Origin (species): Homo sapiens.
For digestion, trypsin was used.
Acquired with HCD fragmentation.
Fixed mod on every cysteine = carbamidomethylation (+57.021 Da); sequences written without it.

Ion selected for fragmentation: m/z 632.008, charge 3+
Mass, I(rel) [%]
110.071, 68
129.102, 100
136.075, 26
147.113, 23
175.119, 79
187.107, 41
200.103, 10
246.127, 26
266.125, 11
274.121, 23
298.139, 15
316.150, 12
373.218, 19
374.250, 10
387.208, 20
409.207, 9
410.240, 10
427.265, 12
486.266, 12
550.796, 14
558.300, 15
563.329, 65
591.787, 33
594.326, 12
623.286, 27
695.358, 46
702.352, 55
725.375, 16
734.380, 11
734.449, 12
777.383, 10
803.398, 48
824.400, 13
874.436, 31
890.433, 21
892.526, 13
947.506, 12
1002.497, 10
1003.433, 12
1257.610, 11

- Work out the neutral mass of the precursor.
  1893.002 Da = 3 × (m/z − 1.00728).

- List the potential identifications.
  KVAQPPLSAQATGSGQPTR
Certainty: 99%
Lower-ranked matches: none close

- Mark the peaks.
    175.12 y1
  373.22 y3
  410.24 b4-NH3
  427.27 b4
  558.30 y5
  594.33 internal PPLSAQ
  702.35 y7
  725.38 y15-H2O 2+
  734.38 y15 2+
  734.45 b7
  803.40 y8
  874.44 y9
  892.53 b9
  947.51 p 2+
  1002.50 y10

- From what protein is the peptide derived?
  E3 ubiquitin-protein ligase ZNF598 (ZNF598, Q86UK7), residues 515 to 533.

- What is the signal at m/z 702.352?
  m/z 702.352 is y7: the last 7 residues (GSGQPTR), charge 1+.

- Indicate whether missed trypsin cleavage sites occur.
  Count: 1. Location: after K1.